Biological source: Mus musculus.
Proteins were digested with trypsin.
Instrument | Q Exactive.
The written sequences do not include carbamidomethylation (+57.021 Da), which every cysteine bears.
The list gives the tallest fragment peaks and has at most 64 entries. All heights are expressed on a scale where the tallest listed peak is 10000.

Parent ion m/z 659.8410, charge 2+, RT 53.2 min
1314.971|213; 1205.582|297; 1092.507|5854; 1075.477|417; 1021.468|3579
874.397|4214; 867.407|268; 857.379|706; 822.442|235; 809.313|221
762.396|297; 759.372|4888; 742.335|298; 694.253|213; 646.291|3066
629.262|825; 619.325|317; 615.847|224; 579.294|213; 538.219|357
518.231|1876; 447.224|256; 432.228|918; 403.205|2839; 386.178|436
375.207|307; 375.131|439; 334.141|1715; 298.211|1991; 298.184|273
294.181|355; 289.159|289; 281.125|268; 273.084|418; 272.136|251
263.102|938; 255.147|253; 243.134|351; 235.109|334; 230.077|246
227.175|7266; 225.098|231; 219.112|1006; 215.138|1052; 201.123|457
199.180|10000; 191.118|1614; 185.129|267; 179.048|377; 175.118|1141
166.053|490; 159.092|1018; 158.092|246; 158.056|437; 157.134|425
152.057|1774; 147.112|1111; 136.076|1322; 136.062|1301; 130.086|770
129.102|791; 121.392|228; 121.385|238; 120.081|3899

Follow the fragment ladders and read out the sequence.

The precursor m/z of 659.8410 at charge 2+ translates to a neutral mass of 1317.667 Da.

We read the y series from the C-terminus, starting from water plus a proton (19.018):
y1 175.118: +156.100 = R
y2 289.159: +114.041 = N
y3 403.205: +114.046 = N
y4 518.231: +115.026 = D
y5 646.291: +128.060 = Q
y6 759.372: +113.081 = L/I
y7 874.397: +115.025 = D
y8 1021.468: +147.071 = F
y9 1092.507: +71.039 = A
y10 1205.582: +113.075 = L/I
Delta (MH+ - last y): 113.09 = L/I

b ions in order from the N-terminus, measured from a proton (1.007):
b2 227.175: +226.168 = perhaps L/I + L/I
b3 298.211: +71.036 = A

The peptide matched here is LLAFDLQDNNR; its mass is calculated as 1317.668 Da. The mass differences alone cannot distinguish L from I.

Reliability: 99%
Explained peaks:
ion	m/z
a2	199.180
b2	227.175
y9	1092.507
y6	759.372
y7	874.397
immonium F	120.081
y8	1021.468
y5	646.291
y3	403.205
b3	298.211
y4	518.231
int AFD	334.141
int AF-CO	191.118
y1	175.118
int AF	219.112
int FD	263.102
y5-NH3	629.262
y7-NH3	857.379
y3-NH3	386.178
int LA-CO	157.134
y9-NH3	1075.477
int FD-CO	235.109
y10	1205.582
y2	289.159
int LA	185.129
int LAFD	447.224
y2-NH3	272.136
int DN	230.077
y1-NH3	158.092